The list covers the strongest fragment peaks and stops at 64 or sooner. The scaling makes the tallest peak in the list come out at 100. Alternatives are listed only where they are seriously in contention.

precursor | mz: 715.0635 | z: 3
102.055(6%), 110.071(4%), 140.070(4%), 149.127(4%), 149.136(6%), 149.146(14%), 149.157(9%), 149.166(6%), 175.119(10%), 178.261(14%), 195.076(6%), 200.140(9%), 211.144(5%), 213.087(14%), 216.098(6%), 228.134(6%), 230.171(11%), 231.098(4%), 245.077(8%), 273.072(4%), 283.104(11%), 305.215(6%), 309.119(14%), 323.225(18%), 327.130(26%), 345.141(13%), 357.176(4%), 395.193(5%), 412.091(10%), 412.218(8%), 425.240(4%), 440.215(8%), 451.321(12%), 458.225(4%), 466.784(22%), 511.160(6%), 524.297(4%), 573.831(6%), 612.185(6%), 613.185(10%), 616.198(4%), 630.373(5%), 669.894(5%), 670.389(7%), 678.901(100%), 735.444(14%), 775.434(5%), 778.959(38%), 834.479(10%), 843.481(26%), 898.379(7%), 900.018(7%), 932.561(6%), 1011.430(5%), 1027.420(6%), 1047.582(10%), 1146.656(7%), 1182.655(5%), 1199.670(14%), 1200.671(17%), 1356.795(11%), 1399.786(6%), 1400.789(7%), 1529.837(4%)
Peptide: ETNLESLPLVDTHSK[+304.2071]R
How sure: very strong, 99%
Mods: a TMTpro tag on K15
Explained intensity: 60%
Bond coverage: 11 of 15
Source protein: Vimentin (Vim, P20152)
Organism: Mus musculus
Measured neutral mass: 2142.169 Da
Fragment matches: a1+ 102.055, H immonium 110.071, y1+ 175.119, internal NL-CO 200.140, internal LP 211.144, b2-H2O+ 213.087, internal TN 216.098, internal NL 228.134, b2+ 231.098, tag ion 305.215, b3-H2O+ 327.130, b3+ 345.141, internal NLE 357.176, internal PLVD 425.240, b4-H2O+ 440.215, b4+ 458.225, y5++ 466.784, y6++ 524.297, y7++ 573.831, y8++ 630.373, y9-H2O++ 669.894, y9-NH3++ 670.389, y9++ 678.901, y10++ 735.444, y11++ 778.959, y12-H2O++ 834.479, y12++ 843.481, y13++ 900.018, y5+ 932.561, y6+ 1047.582, y7+ 1146.656, y9+ 1356.795

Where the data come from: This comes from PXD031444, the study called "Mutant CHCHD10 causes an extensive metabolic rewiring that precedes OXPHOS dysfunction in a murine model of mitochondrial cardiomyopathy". Organism(s): Mus musculus. The sample was digested using trypsin. Instrument used: Orbitrap Fusion Lumos. Fragmentation used: HCD.